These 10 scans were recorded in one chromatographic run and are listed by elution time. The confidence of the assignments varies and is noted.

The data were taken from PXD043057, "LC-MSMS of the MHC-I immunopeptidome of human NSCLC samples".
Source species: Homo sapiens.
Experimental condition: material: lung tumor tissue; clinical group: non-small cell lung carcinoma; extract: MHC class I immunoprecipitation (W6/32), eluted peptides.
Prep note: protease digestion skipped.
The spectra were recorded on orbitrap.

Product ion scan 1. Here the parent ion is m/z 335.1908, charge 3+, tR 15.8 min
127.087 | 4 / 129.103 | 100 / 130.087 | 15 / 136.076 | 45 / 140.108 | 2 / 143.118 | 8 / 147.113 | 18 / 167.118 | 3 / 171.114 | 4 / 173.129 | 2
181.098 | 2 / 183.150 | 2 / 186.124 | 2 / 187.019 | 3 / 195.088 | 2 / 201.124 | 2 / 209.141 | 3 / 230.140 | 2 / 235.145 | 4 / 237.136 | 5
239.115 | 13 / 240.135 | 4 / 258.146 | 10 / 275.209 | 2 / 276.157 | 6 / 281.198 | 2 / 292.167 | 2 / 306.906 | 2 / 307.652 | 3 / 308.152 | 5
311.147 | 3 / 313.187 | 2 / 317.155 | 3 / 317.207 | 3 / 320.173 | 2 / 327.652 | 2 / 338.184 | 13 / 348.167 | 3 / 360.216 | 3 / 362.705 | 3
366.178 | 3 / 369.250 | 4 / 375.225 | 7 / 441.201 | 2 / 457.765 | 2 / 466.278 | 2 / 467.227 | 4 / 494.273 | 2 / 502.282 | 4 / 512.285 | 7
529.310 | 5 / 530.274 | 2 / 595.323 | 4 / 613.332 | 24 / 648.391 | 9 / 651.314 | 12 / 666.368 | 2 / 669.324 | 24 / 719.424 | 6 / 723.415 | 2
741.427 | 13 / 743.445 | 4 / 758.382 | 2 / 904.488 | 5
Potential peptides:
1. VYKTHVEK - 99%
Labelled peaks:
147.113	y1 +K
276.157	y2 +E
375.225	y3 +V
512.285	y4 +H
613.332	y5 +T
741.427	y6 +K
904.488	y7 +Y
129.103	y1-H2O
130.087	y1-NH3
258.146	y2-H2O
494.273	y4-H2O
595.323	y5-H2O
723.415	y6-H2O
362.705	y6-NH3^2
235.145	a2
502.282	precursor^2
320.173	int THV-H2O
338.184	int THV
348.167	int HVE-H2O
366.178	int HVE
466.278	int KTHV
467.227	int THVE
530.274	int YKTH
136.076	imm. Y

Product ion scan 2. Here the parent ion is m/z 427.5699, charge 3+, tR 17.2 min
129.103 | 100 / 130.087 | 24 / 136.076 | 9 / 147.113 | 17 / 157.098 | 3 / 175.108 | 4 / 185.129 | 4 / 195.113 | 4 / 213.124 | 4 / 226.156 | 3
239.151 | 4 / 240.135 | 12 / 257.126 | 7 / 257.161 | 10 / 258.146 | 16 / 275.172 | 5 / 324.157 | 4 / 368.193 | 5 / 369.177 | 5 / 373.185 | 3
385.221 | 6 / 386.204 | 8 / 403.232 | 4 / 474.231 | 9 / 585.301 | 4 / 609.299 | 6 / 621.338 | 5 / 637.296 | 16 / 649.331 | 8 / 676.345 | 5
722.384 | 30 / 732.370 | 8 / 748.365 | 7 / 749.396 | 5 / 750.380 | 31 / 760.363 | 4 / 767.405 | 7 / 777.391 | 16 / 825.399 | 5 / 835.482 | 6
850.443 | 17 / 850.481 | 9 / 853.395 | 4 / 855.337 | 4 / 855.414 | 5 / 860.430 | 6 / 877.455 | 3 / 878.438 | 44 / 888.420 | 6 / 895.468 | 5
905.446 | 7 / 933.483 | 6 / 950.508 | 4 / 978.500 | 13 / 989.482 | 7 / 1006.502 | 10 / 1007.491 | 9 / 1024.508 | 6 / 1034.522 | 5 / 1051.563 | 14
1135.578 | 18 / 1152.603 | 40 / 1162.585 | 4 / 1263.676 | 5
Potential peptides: unassigned

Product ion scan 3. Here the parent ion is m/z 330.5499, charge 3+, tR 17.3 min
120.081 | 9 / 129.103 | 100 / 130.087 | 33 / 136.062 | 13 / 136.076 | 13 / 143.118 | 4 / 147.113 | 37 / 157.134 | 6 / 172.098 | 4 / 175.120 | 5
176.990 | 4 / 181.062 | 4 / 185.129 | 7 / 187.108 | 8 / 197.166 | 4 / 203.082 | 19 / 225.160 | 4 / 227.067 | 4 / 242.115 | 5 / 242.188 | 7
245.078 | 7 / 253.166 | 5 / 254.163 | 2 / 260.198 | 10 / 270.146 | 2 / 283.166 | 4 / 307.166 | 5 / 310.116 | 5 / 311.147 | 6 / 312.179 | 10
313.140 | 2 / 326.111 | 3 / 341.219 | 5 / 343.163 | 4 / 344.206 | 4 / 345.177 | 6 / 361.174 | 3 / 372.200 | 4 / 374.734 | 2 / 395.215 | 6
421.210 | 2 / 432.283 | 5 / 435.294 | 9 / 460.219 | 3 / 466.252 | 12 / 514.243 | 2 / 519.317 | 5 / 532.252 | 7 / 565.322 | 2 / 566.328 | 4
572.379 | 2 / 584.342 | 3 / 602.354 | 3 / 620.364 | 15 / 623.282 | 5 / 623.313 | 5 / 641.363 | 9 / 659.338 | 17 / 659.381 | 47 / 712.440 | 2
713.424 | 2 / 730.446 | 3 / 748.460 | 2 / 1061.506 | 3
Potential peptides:
1. KLKTSTAIK - 99%
Labelled peaks:
147.113	y1 +K
260.198	y2 +I
432.283	y4 +TA
519.317	y5 +S
620.364	y6 +T
748.460	y7 +K
374.734	y7^2
242.188	b2 +KL
730.446	b7
129.103	y1-H2O
130.087	y1-NH3
602.354	y6-H2O
225.160	b2-NH3
712.440	b7-H2O
713.424	b7-NH3
361.174	int TSTA

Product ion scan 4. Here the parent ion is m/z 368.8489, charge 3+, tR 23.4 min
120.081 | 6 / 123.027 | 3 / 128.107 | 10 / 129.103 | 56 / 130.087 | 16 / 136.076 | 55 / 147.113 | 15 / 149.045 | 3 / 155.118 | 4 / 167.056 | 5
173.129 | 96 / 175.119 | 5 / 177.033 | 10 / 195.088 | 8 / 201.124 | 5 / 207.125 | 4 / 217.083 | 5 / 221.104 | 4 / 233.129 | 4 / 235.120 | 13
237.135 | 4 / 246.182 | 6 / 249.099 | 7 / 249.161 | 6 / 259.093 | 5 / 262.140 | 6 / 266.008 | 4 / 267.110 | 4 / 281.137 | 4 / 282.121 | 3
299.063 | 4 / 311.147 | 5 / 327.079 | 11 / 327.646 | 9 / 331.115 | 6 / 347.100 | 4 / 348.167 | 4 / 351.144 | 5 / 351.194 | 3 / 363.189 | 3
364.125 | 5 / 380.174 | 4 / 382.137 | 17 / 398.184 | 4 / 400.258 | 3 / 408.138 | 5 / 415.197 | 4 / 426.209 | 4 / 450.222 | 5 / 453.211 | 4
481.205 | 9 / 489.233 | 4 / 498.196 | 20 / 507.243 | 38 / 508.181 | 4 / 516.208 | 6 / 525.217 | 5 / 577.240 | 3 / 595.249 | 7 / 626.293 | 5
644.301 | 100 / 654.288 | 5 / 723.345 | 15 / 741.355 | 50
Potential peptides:
1. SIYPHGSTDK - 99%
Labelled peaks:
147.113	y1 +K
262.140	y2 +D
363.189	y3 +T
450.222	y4 +S
507.243	y5 +G
644.301	y6 +H
741.355	y7 +P
201.124	b2 +SI
129.103	y1-H2O
130.087	y1-NH3
489.233	y5-H2O
626.293	y6-H2O
723.345	y7-H2O
173.129	a2
195.088	int HG
207.125	int PH-CO
217.083	int TD
235.120	int PH
282.121	int HGS
398.184	int YPH
595.249	int PHGSTD
136.076	imm. Y

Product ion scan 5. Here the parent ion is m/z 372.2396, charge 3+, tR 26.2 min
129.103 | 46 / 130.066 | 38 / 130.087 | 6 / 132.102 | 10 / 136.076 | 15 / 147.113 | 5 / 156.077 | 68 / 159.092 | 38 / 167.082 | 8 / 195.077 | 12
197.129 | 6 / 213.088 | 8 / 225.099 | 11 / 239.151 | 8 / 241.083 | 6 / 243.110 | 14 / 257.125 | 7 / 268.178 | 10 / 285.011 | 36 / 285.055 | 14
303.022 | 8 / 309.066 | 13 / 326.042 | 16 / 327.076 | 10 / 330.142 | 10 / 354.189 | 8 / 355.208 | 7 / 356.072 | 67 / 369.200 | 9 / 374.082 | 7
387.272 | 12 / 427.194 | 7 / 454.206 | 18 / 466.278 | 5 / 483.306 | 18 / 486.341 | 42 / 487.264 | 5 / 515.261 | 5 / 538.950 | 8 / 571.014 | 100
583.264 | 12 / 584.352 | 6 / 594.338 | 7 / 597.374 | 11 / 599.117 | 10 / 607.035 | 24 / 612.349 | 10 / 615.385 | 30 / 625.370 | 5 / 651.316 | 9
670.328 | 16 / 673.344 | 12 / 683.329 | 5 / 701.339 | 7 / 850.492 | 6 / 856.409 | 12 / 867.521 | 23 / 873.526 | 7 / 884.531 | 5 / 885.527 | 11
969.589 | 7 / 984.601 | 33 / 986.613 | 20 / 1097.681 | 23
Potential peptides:
1. KRSKEVRVL - 99%
Labelled peaks:
132.102	y1 +L
387.272	y3 +RV
486.341	y4 +V
615.385	y5 +E
986.613	y8 +RSK
597.374	y5-H2O
969.589	y8-NH3
268.178	b2-NH3
355.208	b3-NH3
483.306	b4-NH3
612.349	b5-NH3
867.521	b7-NH3

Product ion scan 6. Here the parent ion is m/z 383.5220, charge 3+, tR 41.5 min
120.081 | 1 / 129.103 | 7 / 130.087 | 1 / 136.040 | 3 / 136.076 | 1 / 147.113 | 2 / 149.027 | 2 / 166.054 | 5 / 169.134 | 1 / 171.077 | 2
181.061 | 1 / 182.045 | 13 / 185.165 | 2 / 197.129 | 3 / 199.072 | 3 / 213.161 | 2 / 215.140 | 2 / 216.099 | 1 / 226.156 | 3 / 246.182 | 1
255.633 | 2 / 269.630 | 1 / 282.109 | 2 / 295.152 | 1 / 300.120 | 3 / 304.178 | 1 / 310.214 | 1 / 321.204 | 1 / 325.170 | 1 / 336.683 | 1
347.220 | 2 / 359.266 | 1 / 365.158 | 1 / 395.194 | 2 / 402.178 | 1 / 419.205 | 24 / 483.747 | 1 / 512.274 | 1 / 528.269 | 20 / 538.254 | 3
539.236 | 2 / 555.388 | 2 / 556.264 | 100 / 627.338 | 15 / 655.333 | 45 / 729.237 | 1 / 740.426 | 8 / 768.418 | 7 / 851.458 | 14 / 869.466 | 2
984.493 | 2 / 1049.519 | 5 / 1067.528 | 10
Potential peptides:
1. RFDHVITNM(+15.99) - 99%
Labelled peaks:
166.054	y1 +M(+15.99)
304.178	b2 +RF
419.205	b3 +D
556.264	b4 +H
655.333	b5 +V
768.418	b6 +I
869.466	b7 +T
216.099	y2-CH4SO
402.178	b3-NH3
538.254	b4-H2O
539.236	b4-NH3
269.630	b4-H2O^2
851.458	b7-H2O
483.747	b8-NH3^2
528.269	a4
627.338	a5
740.426	a6
185.165	int VI-CO
197.129	int IT-H2O
213.161	int VI
215.140	int IT
120.081	imm. F

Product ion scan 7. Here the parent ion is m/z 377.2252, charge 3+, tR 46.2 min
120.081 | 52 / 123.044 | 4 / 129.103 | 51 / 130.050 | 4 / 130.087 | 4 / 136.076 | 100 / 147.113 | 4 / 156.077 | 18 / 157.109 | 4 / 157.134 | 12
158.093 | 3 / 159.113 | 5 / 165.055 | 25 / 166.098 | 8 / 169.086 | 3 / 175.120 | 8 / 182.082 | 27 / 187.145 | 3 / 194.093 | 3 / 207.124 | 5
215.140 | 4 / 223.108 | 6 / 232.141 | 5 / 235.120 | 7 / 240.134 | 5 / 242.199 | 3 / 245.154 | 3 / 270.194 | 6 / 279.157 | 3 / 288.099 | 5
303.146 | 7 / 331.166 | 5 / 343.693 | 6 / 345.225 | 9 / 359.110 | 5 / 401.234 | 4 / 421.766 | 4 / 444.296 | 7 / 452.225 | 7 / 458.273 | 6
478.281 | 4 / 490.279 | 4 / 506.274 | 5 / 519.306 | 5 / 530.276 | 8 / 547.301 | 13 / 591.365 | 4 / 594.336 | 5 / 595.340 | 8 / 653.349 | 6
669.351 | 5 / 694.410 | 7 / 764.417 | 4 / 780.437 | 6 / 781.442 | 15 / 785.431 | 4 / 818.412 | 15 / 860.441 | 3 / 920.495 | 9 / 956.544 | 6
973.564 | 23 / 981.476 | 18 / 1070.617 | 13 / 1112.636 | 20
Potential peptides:
1. RMLERVIGR - 90%
Labelled peaks:
175.120	y1 +R
232.141	y2 +G
345.225	y3 +I
444.296	y4 +V
421.766	y7^2 +LER
973.564	y8 +M
401.234	b3 +RML
530.276	b4 +E
343.693	b5^2 +R
478.281	b8^2 +VIG
157.109	y1-H2O
158.093	y1-NH3
956.544	y8-NH3
669.351	b5-NH3

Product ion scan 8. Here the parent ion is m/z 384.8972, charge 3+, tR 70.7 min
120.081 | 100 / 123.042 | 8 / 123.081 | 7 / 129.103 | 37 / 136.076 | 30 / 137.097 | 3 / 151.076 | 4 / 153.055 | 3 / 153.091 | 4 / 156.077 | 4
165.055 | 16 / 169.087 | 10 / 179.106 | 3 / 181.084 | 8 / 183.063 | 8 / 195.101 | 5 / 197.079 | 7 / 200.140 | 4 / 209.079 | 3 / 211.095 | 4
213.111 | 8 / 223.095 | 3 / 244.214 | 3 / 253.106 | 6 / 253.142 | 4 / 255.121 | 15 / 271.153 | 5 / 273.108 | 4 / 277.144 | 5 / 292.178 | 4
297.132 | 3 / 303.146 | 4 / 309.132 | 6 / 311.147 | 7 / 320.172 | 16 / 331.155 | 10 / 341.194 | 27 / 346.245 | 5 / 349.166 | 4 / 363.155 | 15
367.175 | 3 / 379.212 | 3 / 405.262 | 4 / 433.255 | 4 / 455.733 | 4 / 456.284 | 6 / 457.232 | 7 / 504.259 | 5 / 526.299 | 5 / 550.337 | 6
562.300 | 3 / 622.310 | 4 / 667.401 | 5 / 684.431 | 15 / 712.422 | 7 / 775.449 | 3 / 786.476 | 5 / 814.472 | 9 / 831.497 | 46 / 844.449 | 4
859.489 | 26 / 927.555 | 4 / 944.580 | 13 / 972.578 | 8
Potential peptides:
1. KLVDFGFAKK - 90%
Labelled peaks:
346.245	y3 +AKK
550.337	y5 +GF
456.284	b4
129.103	y1-H2O
120.081	imm. F

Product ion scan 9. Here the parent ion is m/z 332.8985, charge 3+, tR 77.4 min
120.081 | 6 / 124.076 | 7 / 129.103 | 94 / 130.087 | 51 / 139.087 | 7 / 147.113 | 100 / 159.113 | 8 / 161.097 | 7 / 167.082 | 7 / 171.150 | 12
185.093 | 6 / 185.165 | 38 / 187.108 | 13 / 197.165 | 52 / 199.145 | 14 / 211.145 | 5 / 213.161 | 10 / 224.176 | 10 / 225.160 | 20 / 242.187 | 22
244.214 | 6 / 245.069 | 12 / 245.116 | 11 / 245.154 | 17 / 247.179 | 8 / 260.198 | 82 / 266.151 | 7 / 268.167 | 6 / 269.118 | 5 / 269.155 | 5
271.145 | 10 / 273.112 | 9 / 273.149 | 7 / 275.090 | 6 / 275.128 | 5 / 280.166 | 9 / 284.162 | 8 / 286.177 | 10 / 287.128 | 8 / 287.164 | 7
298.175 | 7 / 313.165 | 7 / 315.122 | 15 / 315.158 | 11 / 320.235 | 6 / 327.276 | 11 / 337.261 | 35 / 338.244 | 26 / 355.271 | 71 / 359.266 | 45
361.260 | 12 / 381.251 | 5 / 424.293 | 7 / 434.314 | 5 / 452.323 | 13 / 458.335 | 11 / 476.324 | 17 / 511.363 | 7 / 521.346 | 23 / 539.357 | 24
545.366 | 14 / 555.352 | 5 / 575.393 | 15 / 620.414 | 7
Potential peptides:
1. KLLPSVVLK - 99%
Labelled peaks:
147.113	y1 +K
260.198	y2 +L
359.266	y3 +V
458.335	y4 +V
545.366	y5 +S
242.187	b2 +KL
355.271	b3 +L
452.323	b4 +P
539.357	b5 +S
129.103	y1-H2O
130.087	y1-NH3
224.176	b2-H2O
225.160	b2-NH3
337.261	b3-H2O
338.244	b3-NH3
434.314	b4-H2O
521.346	b5-H2O
620.414	b6-H2O
327.276	a3
511.363	a5
159.113	int SV-CO
167.082	int PS-H2O
171.150	int VV-CO
185.093	int PS
185.165	int VL-CO
187.108	int SV
199.145	int VV
211.145	int LP
213.161	int VL
266.151	int PSV-H2O
268.167	int SVV-H2O
280.166	int LPS-H2O
284.162	int PSV
286.177	int SVV
298.175	int LPS

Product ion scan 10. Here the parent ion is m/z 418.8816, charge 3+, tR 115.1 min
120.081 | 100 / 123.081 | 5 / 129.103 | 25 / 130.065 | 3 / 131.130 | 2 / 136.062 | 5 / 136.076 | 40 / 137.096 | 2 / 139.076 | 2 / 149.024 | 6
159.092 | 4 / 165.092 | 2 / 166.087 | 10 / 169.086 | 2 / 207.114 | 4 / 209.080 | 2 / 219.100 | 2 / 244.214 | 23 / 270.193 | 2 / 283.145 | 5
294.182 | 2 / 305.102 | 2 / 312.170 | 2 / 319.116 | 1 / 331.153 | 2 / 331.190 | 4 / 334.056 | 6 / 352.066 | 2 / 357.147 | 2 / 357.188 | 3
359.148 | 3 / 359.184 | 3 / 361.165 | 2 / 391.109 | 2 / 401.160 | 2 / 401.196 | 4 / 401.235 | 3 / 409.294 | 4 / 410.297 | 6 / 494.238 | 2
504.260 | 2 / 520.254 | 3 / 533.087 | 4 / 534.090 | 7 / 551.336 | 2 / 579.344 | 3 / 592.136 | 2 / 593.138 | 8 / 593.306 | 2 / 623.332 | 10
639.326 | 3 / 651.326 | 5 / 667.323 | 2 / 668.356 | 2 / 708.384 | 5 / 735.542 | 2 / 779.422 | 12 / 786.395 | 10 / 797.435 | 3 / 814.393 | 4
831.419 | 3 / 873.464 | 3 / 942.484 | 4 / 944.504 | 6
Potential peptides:
1. FYAERFFKF - 99%
Labelled peaks:
166.087	y1 +F
294.182	y2 +K
873.464	y6
944.504	y7 +A
667.323	b5
814.393	b6 +F
283.145	a2
639.326	a5
786.395	a6
357.188	int AER
504.260	int AERF
520.254	int YAER
579.344	int RFFK
120.081	imm. F
136.076	imm. Y